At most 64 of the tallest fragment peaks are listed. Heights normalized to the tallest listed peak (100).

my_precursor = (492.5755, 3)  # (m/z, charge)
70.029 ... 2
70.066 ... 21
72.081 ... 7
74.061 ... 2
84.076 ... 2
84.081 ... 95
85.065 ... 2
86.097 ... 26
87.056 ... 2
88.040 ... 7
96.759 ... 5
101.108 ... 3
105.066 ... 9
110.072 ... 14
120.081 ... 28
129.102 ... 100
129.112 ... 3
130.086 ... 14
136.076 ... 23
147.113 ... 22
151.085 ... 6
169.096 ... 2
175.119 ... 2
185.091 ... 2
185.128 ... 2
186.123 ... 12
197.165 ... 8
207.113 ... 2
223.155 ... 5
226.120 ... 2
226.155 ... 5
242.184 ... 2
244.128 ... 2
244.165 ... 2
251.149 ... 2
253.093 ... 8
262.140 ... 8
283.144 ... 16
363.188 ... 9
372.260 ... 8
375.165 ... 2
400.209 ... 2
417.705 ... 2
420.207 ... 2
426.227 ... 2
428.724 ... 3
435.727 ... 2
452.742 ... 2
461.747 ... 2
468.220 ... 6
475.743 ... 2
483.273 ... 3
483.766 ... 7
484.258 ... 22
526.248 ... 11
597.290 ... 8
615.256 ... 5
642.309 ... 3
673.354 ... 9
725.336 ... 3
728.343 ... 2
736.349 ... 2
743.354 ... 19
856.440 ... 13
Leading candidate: SKHDPSNLAYTDK 99%
Modifications: none; Formula: C63H98N18O23; Theoretical neutral mass: 1474.7052 Da; Precursor error: -0.4 ppm; Bond coverage: 7 of 12; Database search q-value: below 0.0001; Measured neutral mass: 1474.705 Da; Residues the ladder does not order: S1-D4, S6-L8
Fragment annotation: 147.113 [y1], 74.061 [y1(2+)], 262.140 [y2], 363.188 [y3], 526.248 [y4], 597.290 [y5], 468.220 [b4], 283.144 [b5(2+)], 475.743 [b9(2+)], 129.102 [y1-H2O], 130.086 [y1-NH3], 244.128 [y2-H2O], 375.165 [b7-NH3(2+)], 70.066 [imm(P)], 84.081 [imm(K-NH3)], 86.097 [imm(L/I)], 87.056 [imm(N)], 88.040 [imm(D)], 101.108 [imm(K)], 110.072 [imm(H)], 136.076 [imm(Y)]

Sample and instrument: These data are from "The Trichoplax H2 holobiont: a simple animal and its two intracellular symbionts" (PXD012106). Sample from Trichoplax sp. H2. Experimental condition: material: whole animals. Proteolysis was carried out with trypsin. Run on Q Exactive, fragmented with HCD.